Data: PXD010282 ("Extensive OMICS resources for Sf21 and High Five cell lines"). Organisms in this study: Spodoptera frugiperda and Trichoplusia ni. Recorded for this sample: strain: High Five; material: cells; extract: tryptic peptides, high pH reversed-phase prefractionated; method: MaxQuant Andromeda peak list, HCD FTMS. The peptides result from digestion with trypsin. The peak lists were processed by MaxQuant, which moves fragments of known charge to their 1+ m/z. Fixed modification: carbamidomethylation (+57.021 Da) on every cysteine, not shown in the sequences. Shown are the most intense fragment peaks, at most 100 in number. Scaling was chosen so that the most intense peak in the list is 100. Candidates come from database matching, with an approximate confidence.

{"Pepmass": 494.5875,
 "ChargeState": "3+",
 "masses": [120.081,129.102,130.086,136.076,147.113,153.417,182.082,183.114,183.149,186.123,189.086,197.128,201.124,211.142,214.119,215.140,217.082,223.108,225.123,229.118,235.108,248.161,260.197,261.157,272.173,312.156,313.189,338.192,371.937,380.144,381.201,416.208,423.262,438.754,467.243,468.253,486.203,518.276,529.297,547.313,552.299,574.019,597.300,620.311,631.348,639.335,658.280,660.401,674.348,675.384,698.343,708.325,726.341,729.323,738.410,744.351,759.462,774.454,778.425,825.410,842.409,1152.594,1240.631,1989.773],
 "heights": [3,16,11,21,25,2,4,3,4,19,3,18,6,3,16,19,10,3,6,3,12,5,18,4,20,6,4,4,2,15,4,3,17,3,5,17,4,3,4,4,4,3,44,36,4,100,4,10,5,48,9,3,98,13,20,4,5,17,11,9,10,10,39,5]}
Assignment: ELSREEVSEYLK
Confidence: 0.99
Modified residues: none; Formula: C64H104N16O24; Monoisotopic mass: 1480.7409 Da; Precursor mass error: -0.2 ppm; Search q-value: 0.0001; Observed mass: 1480.741 Da; Stretches of unproven order: E1-L2, R4-E6
Labelled peaks: y5 (639.335); b6-H2O (726.341); b5-H2O (597.300); y10^2 (620.311); y1 (147.113); Imm-Y (136.076); y6 (738.410); a2 (215.140); y2 (260.197); y3 (423.262); b4-H2O (468.253); y1-H2O (129.102); int. SEY (380.144); y1-NH3 (130.086); y9 (1152.594); int. SE (217.082); b7-H2O (825.410); b2-H2O (225.123); int. LS (201.124); b3-H2O (312.156); y4 (552.299); b6 (744.351); int. EV (229.118); int. LS-H2O (183.114); int. SE-CO (189.086)